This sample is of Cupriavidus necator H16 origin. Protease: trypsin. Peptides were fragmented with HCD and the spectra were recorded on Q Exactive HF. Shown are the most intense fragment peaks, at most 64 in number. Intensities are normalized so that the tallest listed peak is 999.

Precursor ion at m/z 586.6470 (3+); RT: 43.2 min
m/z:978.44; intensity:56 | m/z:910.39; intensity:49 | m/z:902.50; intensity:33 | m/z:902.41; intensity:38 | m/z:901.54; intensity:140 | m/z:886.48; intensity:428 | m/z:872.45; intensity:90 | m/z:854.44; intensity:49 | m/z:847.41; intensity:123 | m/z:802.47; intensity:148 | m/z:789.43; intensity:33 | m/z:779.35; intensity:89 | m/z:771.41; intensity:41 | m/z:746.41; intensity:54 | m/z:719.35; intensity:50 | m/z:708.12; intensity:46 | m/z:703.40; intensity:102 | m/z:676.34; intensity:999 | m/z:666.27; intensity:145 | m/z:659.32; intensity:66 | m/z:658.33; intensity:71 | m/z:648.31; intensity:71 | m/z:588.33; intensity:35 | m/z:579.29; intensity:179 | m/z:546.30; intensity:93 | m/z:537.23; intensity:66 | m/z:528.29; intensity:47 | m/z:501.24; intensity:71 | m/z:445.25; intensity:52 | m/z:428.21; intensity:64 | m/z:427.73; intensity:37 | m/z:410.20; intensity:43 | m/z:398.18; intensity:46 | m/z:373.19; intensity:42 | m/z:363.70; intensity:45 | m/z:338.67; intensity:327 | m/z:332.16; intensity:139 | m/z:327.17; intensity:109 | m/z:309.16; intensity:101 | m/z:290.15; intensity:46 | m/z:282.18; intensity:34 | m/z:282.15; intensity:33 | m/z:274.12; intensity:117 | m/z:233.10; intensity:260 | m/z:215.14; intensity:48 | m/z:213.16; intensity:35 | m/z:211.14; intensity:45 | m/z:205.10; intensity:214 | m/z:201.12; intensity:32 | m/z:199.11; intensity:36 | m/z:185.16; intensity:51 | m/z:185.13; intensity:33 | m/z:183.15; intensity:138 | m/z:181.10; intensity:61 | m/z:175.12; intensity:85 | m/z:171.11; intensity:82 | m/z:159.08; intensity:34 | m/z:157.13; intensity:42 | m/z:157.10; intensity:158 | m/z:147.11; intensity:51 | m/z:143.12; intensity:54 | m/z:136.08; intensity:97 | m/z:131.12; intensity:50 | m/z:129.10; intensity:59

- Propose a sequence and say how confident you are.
  1) TMVITPTQPLPPGSYR - 0.99

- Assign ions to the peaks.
  175.12 (y1) | 579.29 (y5) | 290.15 (y5 2+) | 676.34 (y6) | 338.67 (y6 2+) | 789.43 (y7) | 886.48 (y8) | 233.10 (b2) | 332.16 (b3) | 445.25 (b4) | 546.30 (b5) | 872.45 (b8) | 658.33 (y6-H2O) | 659.32 (y6-NH3) | 771.41 (y7-H2O) | 528.29 (b5-H2O) | 854.44 (b8-H2O) | 205.10 (a2) | 171.11 (TP-CO internal) | 181.10 (TP-H2O internal) | 183.15 (PL-CO internal) | 185.16 (VI-CO internal) | 199.11 (TP internal) | 211.14 (PL internal) | 213.16 (VI internal) | 215.14 (IT internal) | 309.16 (PTQ-H2O internal) | 327.17 (PTQ internal) | 428.21 (TPTQ internal) | 136.08 (immonium Y)

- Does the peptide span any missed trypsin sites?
  Zero missed sites.

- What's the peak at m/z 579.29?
  Peak m/z 579.29 -> y5: the last 5 residues (PGSYR), charge 1+.